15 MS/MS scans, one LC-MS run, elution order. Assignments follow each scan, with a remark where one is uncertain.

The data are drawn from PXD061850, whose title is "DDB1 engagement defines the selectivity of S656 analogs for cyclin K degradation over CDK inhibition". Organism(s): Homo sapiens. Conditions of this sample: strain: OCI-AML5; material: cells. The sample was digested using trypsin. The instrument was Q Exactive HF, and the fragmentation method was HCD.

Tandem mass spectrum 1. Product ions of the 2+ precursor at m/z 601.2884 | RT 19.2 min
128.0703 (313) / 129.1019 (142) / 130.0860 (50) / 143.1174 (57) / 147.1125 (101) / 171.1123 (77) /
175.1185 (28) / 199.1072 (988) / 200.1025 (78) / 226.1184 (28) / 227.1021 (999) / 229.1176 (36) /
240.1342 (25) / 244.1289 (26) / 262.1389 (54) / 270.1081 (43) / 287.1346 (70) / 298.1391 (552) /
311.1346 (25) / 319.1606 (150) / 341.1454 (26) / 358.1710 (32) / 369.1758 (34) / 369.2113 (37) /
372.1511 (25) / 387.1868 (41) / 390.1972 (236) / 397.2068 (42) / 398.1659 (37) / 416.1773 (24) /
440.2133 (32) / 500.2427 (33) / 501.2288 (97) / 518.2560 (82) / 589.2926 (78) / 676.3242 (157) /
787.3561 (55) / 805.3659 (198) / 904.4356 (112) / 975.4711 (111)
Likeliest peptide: (+26.02)-AEAVESAQAGDK
Confidence: 0.85
Other contenders: none of these 0.15
Mods: an acetaldehyde adduct on the N-terminus
Share of listed intensity explained: 89%
Cleavages seen: 10 of 11
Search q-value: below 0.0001
Protein: DNA replication licensing factor MCM6 (MCM6, Q14566)
Neutral mass: 1200.562 Da
Explained peaks: 147.1125 is y1 | 262.1389 is y2 | 319.1606 is y3 | 390.1972 is y4 | 518.2560 is y5 | 589.2926 is y6 | 676.3242 is y7 | 805.3659 is y8 | 904.4356 is y9 | 975.4711 is y10 | 227.1021 is b2 | 298.1391 is b3 | 397.2068 is b4 | 129.1019 is y1-H2O | 130.0860 is y1-NH3 | 244.1289 is y2-H2O | 500.2427 is y5-H2O | 501.2288 is y5-NH3 | 787.3561 is y8-H2O | 199.1072 is a2 | 369.2113 is a4 | 143.1174 is internal-AV-CO | 171.1123 is internal-AV | 200.1025 is internal-AQ | 229.1176 is internal-VE | 287.1346 is internal-SAQ | 358.1710 is internal-SAQA | 372.1511 is internal-QAGD | 387.1868 is internal-AVES | 416.1773 is internal-ESAQ

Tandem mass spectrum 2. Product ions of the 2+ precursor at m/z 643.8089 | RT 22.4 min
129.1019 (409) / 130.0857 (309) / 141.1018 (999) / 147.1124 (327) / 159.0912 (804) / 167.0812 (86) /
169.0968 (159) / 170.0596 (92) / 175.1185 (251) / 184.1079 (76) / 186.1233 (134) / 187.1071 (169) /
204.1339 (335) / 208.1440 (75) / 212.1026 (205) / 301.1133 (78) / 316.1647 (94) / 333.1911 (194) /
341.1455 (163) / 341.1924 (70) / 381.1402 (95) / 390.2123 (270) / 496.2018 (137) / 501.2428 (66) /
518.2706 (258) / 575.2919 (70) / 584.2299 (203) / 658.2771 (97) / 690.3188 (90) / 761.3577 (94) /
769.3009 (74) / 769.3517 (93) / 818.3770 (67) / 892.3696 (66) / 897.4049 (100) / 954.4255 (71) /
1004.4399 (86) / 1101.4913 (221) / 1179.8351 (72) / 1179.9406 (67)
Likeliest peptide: (+57.02)-KPNEGADGQWK
Confidence: 0.65
Other contenders: K(+57.02)PNEGADGQWK 0.10; none of these 0.25
The fragments leave the site open.
Neutral mass: 1285.603 Da
Explained peaks (best match): 147.1124 is y1 | 333.1911 is y2 | 518.2706 is y4 | 761.3577 is y7 | 1004.4399 is y9 | 1101.4913 is y10 | 186.1233 is b1 | 769.3517 is b7 | 954.4255 is b9 | 129.1019 is y1-H2O | 130.0857 is y1-NH3 | 316.1647 is y2-NH3 | 501.2428 is y4-NH3 | 301.1133 is internal-NEG | 341.1455 is internal-PNE | 584.2299 is internal-PNEGAD | 159.0912 is imm W

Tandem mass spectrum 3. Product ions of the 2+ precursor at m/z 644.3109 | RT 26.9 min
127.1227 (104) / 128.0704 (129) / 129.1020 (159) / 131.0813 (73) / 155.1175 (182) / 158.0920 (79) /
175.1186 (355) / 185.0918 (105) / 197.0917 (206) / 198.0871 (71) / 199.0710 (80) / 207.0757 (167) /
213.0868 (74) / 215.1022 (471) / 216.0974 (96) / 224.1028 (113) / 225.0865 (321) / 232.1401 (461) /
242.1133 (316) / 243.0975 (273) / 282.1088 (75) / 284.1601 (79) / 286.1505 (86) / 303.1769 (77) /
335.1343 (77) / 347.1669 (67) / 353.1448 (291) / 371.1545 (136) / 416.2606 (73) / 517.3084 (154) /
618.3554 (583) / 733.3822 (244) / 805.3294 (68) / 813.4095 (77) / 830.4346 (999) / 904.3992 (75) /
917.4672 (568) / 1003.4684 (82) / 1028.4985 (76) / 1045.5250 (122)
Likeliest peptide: (+26.02)-ESQSPDTTIQR
Confidence: 0.85
Other contenders: none of these 0.15
Mods: an acetaldehyde adduct on the N-terminus
Share of listed intensity explained: 70%
Cleavages seen: 9 of 10
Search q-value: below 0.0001
Protein: Transportin-1 (TNPO1, Q92973)
Neutral mass: 1286.607 Da
Explained peaks: 175.1186 is y1 | 303.1769 is y2 | 416.2606 is y3 | 517.3084 is y4 | 618.3554 is y5 | 733.3822 is y6 | 830.4346 is y7 | 917.4672 is y8 | 1045.5250 is y9 | 243.0975 is b2 | 371.1545 is b3 | 158.0920 is y1-NH3 | 286.1505 is y2-NH3 | 813.4095 is y7-NH3 | 1028.4985 is y9-NH3 | 225.0865 is b2-H2O | 353.1448 is b3-H2O | 128.0704 is a1 | 215.1022 is a2 | 185.0918 is internal-SP | 198.0871 is internal-SQ-H2O | 213.0868 is internal-PD | 216.0974 is internal-SQ

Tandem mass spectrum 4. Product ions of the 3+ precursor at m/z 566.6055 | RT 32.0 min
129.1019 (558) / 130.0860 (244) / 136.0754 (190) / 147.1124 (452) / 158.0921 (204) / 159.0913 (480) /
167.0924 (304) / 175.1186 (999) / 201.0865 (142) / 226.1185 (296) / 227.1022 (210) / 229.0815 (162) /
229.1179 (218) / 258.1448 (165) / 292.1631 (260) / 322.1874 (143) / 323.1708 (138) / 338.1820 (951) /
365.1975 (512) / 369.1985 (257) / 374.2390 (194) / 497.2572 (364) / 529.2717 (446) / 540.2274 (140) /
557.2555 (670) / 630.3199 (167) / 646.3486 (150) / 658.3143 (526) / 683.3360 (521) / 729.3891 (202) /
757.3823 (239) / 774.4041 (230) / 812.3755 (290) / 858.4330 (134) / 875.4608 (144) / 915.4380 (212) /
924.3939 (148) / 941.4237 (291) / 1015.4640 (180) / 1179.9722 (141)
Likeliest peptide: RKEDEVEEWQH(+57.02)R
Confidence: 0.90
Other contenders: none found
Mods: carbamidomethylation on H11
Share of listed intensity explained: 46%
Cleavages seen: 8 of 11
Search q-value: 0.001
Protein: Ezrin (EZR, P15311)
Neutral mass: 1696.795 Da
Explained peaks: 175.1186 is y1 | 369.1985 is y2 | 497.2572 is y3 | 683.3360 is y4 | 812.3755 is y5 | 941.4237 is y6 | 529.2717 is b4 | 658.3143 is b5 | 757.3823 is b6 | 1015.4640 is b8 | 158.0921 is y1-NH3 | 924.3939 is y6-NH3 | 630.3199 is a5 | 729.3891 is a6 | 229.1179 is internal-EV | 258.1448 is internal-KE | 159.0913 is imm W

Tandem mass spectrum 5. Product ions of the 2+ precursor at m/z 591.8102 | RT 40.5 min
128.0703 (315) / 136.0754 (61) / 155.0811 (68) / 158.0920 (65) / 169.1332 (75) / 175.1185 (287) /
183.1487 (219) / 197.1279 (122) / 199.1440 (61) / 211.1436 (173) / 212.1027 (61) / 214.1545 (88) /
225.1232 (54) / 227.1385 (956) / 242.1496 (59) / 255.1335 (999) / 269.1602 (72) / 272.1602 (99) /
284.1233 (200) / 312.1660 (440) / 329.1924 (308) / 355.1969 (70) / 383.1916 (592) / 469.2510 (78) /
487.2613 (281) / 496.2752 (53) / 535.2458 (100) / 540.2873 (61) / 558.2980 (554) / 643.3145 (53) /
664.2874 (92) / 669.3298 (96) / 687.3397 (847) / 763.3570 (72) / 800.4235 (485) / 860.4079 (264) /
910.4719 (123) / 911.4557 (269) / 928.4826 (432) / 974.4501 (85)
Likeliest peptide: (+26.02)-VEQIEAGTPGR
Confidence: 0.85
Other contenders: none of these 0.15
Mods: an acetaldehyde adduct on the N-terminus
Share of listed intensity explained: 77%
Cleavages seen: 7 of 10
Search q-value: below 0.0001
Protein: Thioredoxin reductase 1, cytoplasmic (TXNRD1, Q16881)
Neutral mass: 1181.606 Da
Explained peaks: 175.1185 is y1 | 329.1924 is y3 | 487.2613 is y5 | 558.2980 is y6 | 687.3397 is y7 | 800.4235 is y8 | 928.4826 is y9 | 255.1335 is b2 | 383.1916 is b3 | 496.2752 is b4 | 158.0920 is y1-NH3 | 312.1660 is y3-NH3 | 469.2510 is y5-H2O | 540.2873 is y6-H2O | 669.3298 is y7-H2O | 910.4719 is y9-H2O | 911.4557 is y9-NH3 | 227.1385 is a2 | 355.1969 is a3 | 155.0811 is internal-PG | 214.1545 is internal-QI-CO | 242.1496 is internal-QI

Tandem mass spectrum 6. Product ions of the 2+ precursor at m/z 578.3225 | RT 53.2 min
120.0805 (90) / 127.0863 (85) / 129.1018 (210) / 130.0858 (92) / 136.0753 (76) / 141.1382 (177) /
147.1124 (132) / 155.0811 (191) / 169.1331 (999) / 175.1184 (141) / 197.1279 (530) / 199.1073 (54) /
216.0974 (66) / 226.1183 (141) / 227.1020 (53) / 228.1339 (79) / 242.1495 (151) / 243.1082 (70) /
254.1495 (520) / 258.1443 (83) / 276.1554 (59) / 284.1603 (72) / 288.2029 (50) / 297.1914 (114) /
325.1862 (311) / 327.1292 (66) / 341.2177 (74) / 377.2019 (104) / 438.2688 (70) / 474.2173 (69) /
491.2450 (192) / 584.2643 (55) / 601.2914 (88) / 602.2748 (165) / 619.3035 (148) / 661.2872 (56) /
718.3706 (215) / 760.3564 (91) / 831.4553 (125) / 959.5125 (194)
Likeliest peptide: (+26.02)-VAGALVQNTEK
Confidence: 0.90
Other contenders: none found
Mods: an acetaldehyde adduct on the N-terminus
Share of listed intensity explained: 78%
Cleavages seen: 9 of 10
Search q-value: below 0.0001
Protein: Serine/threonine-protein phosphatase 6 regulatory subunit 1 (PPP6R1, Q9UPN7)
Neutral mass: 1154.630 Da
Explained peaks: 147.1124 is y1 | 276.1554 is y2 | 377.2019 is y3 | 491.2450 is y4 | 619.3035 is y5 | 718.3706 is y6 | 831.4553 is y7 | 959.5125 is y9 | 197.1279 is b2 | 254.1495 is b3 | 325.1862 is b4 | 438.2688 is b5 | 129.1018 is y1-H2O | 130.0858 is y1-NH3 | 258.1443 is y2-H2O | 474.2173 is y4-NH3 | 601.2914 is y5-H2O | 602.2748 is y5-NH3 | 169.1331 is a2 | 297.1914 is a4 | 216.0974 is internal-NT | 228.1339 is internal-VQ | 242.1495 is internal-GAL | 243.1082 is internal-QN | 341.2177 is internal-LVQ

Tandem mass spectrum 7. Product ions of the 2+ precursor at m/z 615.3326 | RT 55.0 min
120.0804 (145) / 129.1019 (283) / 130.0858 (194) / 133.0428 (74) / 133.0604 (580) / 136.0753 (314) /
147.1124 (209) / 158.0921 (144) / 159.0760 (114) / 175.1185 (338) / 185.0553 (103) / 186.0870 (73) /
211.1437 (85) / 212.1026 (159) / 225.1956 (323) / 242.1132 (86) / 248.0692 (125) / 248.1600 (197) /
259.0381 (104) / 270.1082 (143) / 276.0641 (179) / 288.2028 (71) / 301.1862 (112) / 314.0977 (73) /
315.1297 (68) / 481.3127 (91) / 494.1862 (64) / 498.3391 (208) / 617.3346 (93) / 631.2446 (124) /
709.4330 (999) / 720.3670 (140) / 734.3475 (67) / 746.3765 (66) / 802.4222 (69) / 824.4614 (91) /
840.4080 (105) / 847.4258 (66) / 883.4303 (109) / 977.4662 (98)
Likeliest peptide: (+26.02)-LLHSENYVTK
Confidence: 0.85
Other contenders: none of these 0.15
Mods: an acetaldehyde adduct on the N-terminus
Share of listed intensity explained: 30%
Cleavages seen: 6 of 9
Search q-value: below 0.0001
Protein: Calcium-binding protein 39 (CAB39, Q9Y376)
Neutral mass: 1228.651 Da
Explained peaks: 147.1124 is y1 | 248.1600 is y2 | 840.4080 is y7 | 977.4662 is y8 | 720.3670 is b6 | 883.4303 is b7 | 129.1019 is y1-H2O | 130.0858 is y1-NH3 | 225.1956 is a2 | 494.1862 is internal-SENY | 136.0753 is imm Y

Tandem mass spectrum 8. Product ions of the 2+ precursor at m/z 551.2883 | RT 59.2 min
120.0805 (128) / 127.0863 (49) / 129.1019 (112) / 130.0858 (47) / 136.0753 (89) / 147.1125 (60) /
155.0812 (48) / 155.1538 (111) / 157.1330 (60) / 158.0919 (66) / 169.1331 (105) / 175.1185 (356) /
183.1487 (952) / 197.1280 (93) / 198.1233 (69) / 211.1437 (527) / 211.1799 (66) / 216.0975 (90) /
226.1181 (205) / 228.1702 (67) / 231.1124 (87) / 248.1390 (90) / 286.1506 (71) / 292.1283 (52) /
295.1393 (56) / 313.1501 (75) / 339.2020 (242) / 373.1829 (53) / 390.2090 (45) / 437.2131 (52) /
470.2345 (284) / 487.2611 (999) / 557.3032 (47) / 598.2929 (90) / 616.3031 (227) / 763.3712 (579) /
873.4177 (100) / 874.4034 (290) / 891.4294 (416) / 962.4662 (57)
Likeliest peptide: (+26.02)-LAQFEPSQR
Confidence: 0.90
Other contenders: none found
Mods: an acetaldehyde adduct on the N-terminus
Share of listed intensity explained: 79%
Cleavages seen: 7 of 8
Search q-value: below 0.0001
Protein: ATP-dependent RNA helicase A (DHX9, Q08211)
Neutral mass: 1100.562 Da
Explained peaks: 175.1185 is y1 | 390.2090 is y3 | 487.2611 is y4 | 616.3031 is y5 | 763.3712 is y6 | 891.4294 is y7 | 962.4662 is y8 | 211.1437 is b2 | 339.2020 is b3 | 158.0919 is y1-NH3 | 286.1506 is y2-NH3 | 373.1829 is y3-NH3 | 470.2345 is y4-NH3 | 873.4177 is y7-H2O | 874.4034 is y7-NH3 | 437.2131 is y7-H2O++ | 183.1487 is a2 | 216.0975 is internal-SQ | 295.1393 is internal-PSQ-H2O | 313.1501 is internal-PSQ | 120.0805 is imm F

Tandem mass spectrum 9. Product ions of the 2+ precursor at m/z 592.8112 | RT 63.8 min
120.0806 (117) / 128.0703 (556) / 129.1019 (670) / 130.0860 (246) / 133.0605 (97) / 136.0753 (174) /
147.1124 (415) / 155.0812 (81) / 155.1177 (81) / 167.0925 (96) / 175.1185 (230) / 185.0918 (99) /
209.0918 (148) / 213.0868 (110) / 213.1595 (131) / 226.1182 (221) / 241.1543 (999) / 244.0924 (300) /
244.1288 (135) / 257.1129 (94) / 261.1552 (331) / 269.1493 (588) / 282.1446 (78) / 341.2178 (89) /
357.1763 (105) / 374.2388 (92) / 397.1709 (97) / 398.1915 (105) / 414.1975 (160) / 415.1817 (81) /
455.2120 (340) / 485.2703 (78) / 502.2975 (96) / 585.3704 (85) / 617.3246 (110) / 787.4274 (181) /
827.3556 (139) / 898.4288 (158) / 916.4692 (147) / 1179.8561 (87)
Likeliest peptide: (+26.02)-IEEGLDQINK
Confidence: 0.90
Other contenders: none found
Mods: an acetaldehyde adduct on the N-terminus
Share of listed intensity explained: 64%
Cleavages seen: 8 of 9
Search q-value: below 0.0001
Protein: Synaptosomal-associated protein 23 (SNAP23, O00161)
Neutral mass: 1183.608 Da
Explained peaks: 147.1124 is y1 | 261.1552 is y2 | 374.2388 is y3 | 502.2975 is y4 | 617.3246 is y5 | 787.4274 is y7 | 916.4692 is y8 | 269.1493 is b2 | 398.1915 is b3 | 455.2120 is b4 | 129.1019 is y1-H2O | 130.0860 is y1-NH3 | 244.1288 is y2-NH3 | 485.2703 is y4-NH3 | 241.1543 is a2 | 244.0924 is internal-DQ | 357.1763 is internal-LDQ | 414.1975 is internal-GLDQ | 415.1817 is internal-EGLD

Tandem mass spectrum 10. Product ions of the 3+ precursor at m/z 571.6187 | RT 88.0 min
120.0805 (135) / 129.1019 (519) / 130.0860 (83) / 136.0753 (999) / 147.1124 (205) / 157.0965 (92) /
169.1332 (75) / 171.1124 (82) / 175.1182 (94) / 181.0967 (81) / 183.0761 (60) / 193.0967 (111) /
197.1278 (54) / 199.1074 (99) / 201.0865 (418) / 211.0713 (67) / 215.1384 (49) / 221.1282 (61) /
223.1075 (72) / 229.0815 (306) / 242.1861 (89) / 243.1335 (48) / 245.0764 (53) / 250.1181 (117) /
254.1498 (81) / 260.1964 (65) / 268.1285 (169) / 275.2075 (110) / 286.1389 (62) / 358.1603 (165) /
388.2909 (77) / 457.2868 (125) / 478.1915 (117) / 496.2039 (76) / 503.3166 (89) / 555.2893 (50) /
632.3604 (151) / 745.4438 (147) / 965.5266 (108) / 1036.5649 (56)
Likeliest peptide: (+26.02)-SDPTSYAGYIEDLKK
Confidence: 0.85
Other contenders: none of these 0.15
Mods: an acetaldehyde adduct on the N-terminus
Share of listed intensity explained: 77%
Cleavages seen: 9 of 14
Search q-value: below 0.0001
Protein: Sodium/potassium-transporting ATPase subunit beta-3 (ATP1B3, P54709)
Neutral mass: 1711.834 Da
Explained peaks: 147.1124 is y1 | 275.2075 is y2 | 388.2909 is y3 | 503.3166 is y4 | 632.3604 is y5 | 745.4438 is y6 | 965.5266 is y8 | 1036.5649 is y9 | 229.0815 is b2 | 129.1019 is y1-H2O | 130.0860 is y1-NH3 | 211.0713 is b2-H2O | 496.2039 is b5-H2O | 201.0865 is a2 | 171.1124 is internal-PT-CO | 181.0967 is internal-PT-H2O | 199.1074 is internal-PT | 215.1384 is internal-IE-CO | 242.1861 is internal-LK | 243.1335 is internal-IE | 245.0764 is internal-ED | 268.1285 is internal-PTS-H2O | 286.1389 is internal-PTS | 358.1603 is internal-IED | 136.0753 is imm Y

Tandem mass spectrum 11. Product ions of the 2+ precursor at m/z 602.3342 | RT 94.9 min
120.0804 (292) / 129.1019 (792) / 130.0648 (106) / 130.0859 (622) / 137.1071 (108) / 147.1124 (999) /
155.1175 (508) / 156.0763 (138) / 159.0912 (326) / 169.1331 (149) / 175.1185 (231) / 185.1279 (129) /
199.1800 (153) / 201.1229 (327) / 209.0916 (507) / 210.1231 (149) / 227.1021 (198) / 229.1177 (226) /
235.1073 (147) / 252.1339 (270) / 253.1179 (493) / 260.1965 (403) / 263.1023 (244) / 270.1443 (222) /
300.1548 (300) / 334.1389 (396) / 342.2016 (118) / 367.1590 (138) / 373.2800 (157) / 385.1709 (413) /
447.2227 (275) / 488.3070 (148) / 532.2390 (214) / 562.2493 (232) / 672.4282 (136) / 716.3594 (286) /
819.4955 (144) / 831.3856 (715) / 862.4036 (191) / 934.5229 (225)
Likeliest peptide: (+26.02)-DKDFAIDIIK
Confidence: 0.90
Other contenders: none found
Mods: an acetaldehyde adduct on the N-terminus
Share of listed intensity explained: 75%
Cleavages seen: 7 of 9
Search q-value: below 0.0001
Protein: Inorganic pyrophosphatase (PPA1, Q15181)
Neutral mass: 1202.654 Da
Explained peaks: 147.1124 is y1 | 260.1965 is y2 | 373.2800 is y3 | 488.3070 is y4 | 672.4282 is y6 | 819.4955 is y7 | 934.5229 is y8 | 270.1443 is b2 | 385.1709 is b3 | 532.2390 is b4 | 716.3594 is b6 | 831.3856 is b7 | 129.1019 is y1-H2O | 130.0859 is y1-NH3 | 252.1339 is b2-H2O | 253.1179 is b2-NH3 | 367.1590 is b3-H2O | 185.1279 is internal-AI | 201.1229 is internal-ID-CO | 229.1177 is internal-ID | 235.1073 is internal-DF-CO | 263.1023 is internal-DF | 300.1548 is internal-AID | 334.1389 is internal-DFA | 342.2016 is internal-IDI | 447.2227 is internal-DFAI | 120.0804 is imm F

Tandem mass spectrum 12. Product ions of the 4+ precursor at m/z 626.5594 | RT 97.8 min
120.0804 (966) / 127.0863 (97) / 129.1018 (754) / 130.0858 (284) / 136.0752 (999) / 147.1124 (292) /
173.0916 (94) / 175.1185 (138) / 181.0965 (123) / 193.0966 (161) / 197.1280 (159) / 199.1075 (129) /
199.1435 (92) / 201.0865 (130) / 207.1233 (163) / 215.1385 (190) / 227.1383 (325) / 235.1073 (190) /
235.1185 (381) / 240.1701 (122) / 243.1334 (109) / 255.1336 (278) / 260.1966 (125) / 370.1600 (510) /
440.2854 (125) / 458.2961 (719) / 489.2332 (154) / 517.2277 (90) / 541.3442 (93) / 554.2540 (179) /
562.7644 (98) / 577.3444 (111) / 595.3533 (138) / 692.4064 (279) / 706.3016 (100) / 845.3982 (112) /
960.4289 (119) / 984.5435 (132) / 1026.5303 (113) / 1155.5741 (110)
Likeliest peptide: (+26.02)-IDDFKAEDFQIEGYNPHPTIK
Confidence: 0.90
Other contenders: none found
Mods: an acetaldehyde adduct on the N-terminus
Share of listed intensity explained: 87%
Cleavages seen: 13 of 20
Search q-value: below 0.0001
Protein: Thymidylate synthase (TYMS, P04818)
Neutral mass: 2502.208 Da
Explained peaks: 147.1124 is y1 | 260.1966 is y2 | 458.2961 is y4 | 595.3533 is y5 | 692.4064 is y6 | 1026.5303 is y9 | 1155.5741 is y10 | 255.1336 is b2 | 370.1600 is b3 | 517.2277 is b4 | 845.3982 is b7 | 960.4289 is b8 | 554.2540 is b9++ | 129.1018 is y1-H2O | 130.0858 is y1-NH3 | 440.2854 is y4-H2O | 577.3444 is y5-H2O | 227.1383 is a2 | 489.2332 is a4 | 173.0916 is internal-AE-CO | 181.0965 is internal-PT-H2O | 197.1280 is internal-TI-H2O | 199.1075 is internal-PT | 201.0865 is internal-AE | 207.1233 is internal-PH-CO | 215.1385 is internal-TI | 235.1185 is internal-PH | 243.1334 is internal-IE | 120.0804 is imm F | 136.0752 is imm Y

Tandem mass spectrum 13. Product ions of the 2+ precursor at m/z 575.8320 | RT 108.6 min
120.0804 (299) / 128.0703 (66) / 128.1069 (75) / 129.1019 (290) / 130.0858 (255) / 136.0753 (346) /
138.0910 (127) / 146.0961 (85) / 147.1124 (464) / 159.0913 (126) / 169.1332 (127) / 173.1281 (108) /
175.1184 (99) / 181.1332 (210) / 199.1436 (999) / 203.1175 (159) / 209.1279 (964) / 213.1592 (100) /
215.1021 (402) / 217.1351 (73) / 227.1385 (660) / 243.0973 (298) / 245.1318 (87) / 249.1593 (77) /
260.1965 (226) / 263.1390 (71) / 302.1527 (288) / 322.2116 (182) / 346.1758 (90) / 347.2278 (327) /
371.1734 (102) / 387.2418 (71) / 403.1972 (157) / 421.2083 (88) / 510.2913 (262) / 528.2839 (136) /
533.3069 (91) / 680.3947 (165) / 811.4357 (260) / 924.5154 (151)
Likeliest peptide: (+26.02)-VTIMGIYSIK
Confidence: 0.90
Other contenders: none found
Mods: an acetaldehyde adduct on the N-terminus
Share of listed intensity explained: 71%
Cleavages seen: 8 of 9
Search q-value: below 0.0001
Protein: DNA replication licensing factor MCM5 (MCM5, P33992)
Neutral mass: 1149.649 Da
Explained peaks: 147.1124 is y1 | 260.1965 is y2 | 347.2278 is y3 | 510.2913 is y4 | 680.3947 is y6 | 811.4357 is y7 | 924.5154 is y8 | 227.1385 is b2 | 528.2839 is b5 | 129.1019 is y1-H2O | 130.0858 is y1-NH3 | 209.1279 is b2-H2O | 322.2116 is b3-H2O | 199.1436 is a2 | 217.1351 is internal-IM-CO | 245.1318 is internal-IM | 302.1527 is internal-IMG | 346.1758 is internal-TIM | 403.1972 is internal-TIMG | 421.2083 is internal-GIYS | 136.0753 is imm Y

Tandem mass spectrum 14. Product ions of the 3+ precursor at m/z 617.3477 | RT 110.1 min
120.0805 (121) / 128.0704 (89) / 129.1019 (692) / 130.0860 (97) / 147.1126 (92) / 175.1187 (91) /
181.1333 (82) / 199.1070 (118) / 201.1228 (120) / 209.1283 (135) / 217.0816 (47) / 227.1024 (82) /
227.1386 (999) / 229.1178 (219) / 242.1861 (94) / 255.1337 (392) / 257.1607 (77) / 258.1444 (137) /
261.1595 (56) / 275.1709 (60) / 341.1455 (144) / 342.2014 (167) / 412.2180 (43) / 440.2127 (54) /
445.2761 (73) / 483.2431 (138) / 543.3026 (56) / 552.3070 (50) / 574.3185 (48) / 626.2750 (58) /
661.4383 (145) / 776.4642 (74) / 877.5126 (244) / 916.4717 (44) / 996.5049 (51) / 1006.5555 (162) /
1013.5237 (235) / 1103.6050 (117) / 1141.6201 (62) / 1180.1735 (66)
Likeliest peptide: (+26.02)-EVIDLLKPDQVEGIQK
Confidence: 0.85
Other contenders: none of these 0.15
Mods: an acetaldehyde adduct on the N-terminus
Share of listed intensity explained: 71%
Cleavages seen: 9 of 15
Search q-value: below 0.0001
Protein: Kinectin (KTN1, Q86UP2)
Neutral mass: 1849.021 Da
Explained peaks: 147.1126 is y1 | 275.1709 is y2 | 445.2761 is y4 | 574.3185 is y5 | 916.4717 is y8 | 1013.5237 is y9 | 1141.6201 is y10 | 255.1337 is b2 | 483.2431 is b4 | 129.1019 is y1-H2O | 130.0860 is y1-NH3 | 257.1607 is y2-H2O | 258.1444 is y2-NH3 | 996.5049 is y9-NH3 | 128.0704 is a1 | 227.1386 is a2 | 201.1228 is internal-ID-CO | 229.1178 is internal-ID | 242.1861 is internal-LK | 341.1455 is internal-PDQ | 342.2014 is internal-IDL | 440.2127 is internal-PDQV | 626.2750 is internal-PDQVEG

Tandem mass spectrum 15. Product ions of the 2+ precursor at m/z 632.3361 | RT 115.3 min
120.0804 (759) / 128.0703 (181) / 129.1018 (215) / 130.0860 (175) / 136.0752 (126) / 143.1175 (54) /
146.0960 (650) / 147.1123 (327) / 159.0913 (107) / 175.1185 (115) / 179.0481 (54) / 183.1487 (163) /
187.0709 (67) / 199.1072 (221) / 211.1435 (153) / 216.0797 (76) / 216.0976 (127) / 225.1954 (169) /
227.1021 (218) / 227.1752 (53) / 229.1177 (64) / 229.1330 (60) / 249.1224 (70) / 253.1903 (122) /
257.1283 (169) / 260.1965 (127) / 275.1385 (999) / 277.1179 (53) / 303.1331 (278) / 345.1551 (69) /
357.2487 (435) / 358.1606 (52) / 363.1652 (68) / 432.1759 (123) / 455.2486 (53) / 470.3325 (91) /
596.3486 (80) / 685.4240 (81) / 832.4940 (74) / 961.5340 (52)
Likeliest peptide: (+26.02)-EFEFSQLPLK
Confidence: 0.90
Other contenders: none found
Mods: an acetaldehyde adduct on the N-terminus
Share of listed intensity explained: 65%
Cleavages seen: 7 of 9
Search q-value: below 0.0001
Protein: Signal recognition particle receptor subunit beta (SRPRB, Q9Y5M8)
Neutral mass: 1262.658 Da
Explained peaks: 147.1123 is y1 | 260.1965 is y2 | 357.2487 is y3 | 470.3325 is y4 | 685.4240 is y6 | 832.4940 is y7 | 961.5340 is y8 | 303.1331 is b2 | 432.1759 is b3 | 129.1018 is y1-H2O | 130.0860 is y1-NH3 | 128.0703 is a1 | 275.1385 is a2 | 183.1487 is internal-LP-CO | 211.1435 is internal-LP | 216.0976 is internal-SQ | 249.1224 is internal-FE-CO | 277.1179 is internal-FE | 345.1551 is internal-FSQ-H2O | 363.1652 is internal-FSQ | 120.0804 is imm F